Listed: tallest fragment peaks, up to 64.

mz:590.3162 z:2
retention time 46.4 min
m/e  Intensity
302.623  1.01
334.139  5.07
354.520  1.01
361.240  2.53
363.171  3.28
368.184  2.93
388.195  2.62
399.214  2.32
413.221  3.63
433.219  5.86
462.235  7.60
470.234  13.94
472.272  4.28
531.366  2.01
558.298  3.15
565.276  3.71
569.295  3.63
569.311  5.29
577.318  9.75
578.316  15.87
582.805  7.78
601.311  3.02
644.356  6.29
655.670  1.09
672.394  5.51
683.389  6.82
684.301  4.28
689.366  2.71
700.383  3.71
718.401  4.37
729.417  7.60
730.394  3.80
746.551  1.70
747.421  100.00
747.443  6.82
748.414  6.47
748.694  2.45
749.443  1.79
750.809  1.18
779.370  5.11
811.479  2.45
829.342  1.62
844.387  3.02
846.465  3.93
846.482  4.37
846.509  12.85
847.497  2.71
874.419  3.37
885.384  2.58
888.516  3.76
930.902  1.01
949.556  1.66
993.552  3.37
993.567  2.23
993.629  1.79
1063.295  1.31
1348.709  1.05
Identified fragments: {"361.240": "y3+", "577.318": "y5+", "747.421": "y7+", "846.482": "y8+", "993.567": "y9+", "334.139": "b3+", "472.272": "y4-H2O+", "672.394": "y6-H2O+", "729.417": "y7-H2O+", "730.394": "y7-NH3+"}
Proposed sequence: DAFVGLSETLK
Estimated confidence: 99%
Could also be: none
Modified residues: none
Error: -0.4 ppm
Bonds covered: 5 of 10
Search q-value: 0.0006
From protein: BAR domain-containing protein (NEF87_003839, A0ABY6HYC5)
Residues: 66-76
Observed mass: 1178.618 Da
Residues whose order the peaks leave open: D1-A2, G5-L6, S7-E8, T9-K11

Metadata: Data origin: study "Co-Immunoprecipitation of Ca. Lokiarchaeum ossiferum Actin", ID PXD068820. Source organism: Candidatus Lokiarchaeum ossiferum. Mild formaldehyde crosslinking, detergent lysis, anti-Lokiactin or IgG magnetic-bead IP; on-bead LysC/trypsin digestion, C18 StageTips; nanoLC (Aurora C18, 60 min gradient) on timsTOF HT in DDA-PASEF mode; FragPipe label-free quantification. Sample details: material: formaldehyde-crosslinked cell lysate; treatment: anti-Lokiactin antibody pull-down; extract: immunoprecipitation, on-bead digest. Digestion was done with trypsin. The instrument was timsTOF HT.